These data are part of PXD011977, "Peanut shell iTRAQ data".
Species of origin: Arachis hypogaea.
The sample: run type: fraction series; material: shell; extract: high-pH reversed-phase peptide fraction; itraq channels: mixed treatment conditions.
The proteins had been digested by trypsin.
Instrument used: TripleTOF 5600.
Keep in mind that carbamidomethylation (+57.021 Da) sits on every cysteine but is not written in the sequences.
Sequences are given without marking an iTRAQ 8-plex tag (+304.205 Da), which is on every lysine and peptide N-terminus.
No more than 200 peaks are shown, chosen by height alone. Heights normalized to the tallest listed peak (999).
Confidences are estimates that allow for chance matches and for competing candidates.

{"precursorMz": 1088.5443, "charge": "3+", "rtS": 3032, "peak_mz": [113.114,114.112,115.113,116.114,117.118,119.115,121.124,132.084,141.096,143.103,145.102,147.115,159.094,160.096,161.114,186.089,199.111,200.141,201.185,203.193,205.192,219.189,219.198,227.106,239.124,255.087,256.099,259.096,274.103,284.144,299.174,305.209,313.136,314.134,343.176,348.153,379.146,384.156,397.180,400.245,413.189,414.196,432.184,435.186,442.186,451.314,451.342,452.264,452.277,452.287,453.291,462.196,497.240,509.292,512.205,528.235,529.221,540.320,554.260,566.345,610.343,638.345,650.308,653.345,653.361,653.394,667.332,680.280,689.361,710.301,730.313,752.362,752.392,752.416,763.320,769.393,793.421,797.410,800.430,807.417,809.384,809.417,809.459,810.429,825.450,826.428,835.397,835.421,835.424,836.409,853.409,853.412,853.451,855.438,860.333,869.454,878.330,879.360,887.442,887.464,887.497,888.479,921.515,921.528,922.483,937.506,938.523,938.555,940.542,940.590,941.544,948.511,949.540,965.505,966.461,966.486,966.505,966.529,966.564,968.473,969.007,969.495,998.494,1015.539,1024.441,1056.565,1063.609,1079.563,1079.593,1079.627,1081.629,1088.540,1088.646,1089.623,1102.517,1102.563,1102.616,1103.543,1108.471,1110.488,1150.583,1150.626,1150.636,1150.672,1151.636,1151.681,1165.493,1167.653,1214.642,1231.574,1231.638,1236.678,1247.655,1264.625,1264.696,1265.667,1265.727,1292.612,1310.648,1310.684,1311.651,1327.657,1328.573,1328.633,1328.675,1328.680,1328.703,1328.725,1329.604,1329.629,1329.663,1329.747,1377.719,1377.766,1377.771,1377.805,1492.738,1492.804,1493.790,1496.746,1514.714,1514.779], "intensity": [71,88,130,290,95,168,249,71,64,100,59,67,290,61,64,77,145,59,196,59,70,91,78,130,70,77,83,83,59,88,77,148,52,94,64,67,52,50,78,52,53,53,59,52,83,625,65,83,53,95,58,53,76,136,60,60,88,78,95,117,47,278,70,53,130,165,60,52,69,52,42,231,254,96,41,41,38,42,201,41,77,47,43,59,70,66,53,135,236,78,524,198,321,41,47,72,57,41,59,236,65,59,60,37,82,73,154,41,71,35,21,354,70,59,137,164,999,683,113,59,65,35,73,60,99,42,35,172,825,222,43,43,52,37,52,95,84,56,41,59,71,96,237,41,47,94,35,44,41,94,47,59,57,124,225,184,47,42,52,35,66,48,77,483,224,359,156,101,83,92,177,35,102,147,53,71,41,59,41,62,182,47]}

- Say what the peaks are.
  {"451.314": "y1", "566.345": "y2", "800.430": "y4", "887.464": "y5", "1015.539": "y6", "1102.563": "y7", "1328.675": "y9", "1514.714": "y10", "807.417": "y11++", "452.287": "b1", "509.292": "b2", "638.345": "b3", "752.392": "b4", "853.451": "b5", "966.529": "b6", "1079.593": "b7", "1150.636": "b8", "1264.696": "b9", "1377.766": "b10", "1492.804": "b11", "869.454": "y5-H2O", "998.494": "y6-NH3", "1310.648": "y9-H2O", "1311.651": "y9-NH3", "1496.746": "y10-H2O", "835.424": "b5-H2O", "836.409": "b5-NH3", "948.511": "b6-H2O", "1247.655": "b9-NH3", "610.343": "a3", "938.523": "a6", "274.103": "int. DTG", "299.174": "int. IAN", "314.134": "int. PES", "343.176": "int. GVW", "414.196": "int. ANID", "159.094": "Imm-W", "113.114": "reporter", "114.112": "reporter", "115.113": "reporter", "116.114": "reporter", "117.118": "reporter", "119.115": "reporter", "160.096": "Imm-W 13C", "453.291": "b1 13C", "1151.636": "b8 13C"}

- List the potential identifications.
  FGENTIIANIDTGVWPESQSFSDK, 99%

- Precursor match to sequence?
  Taking 1088.5609 as the calculated m/z, the error equals -15.2 ppm.

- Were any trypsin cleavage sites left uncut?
  No site was missed.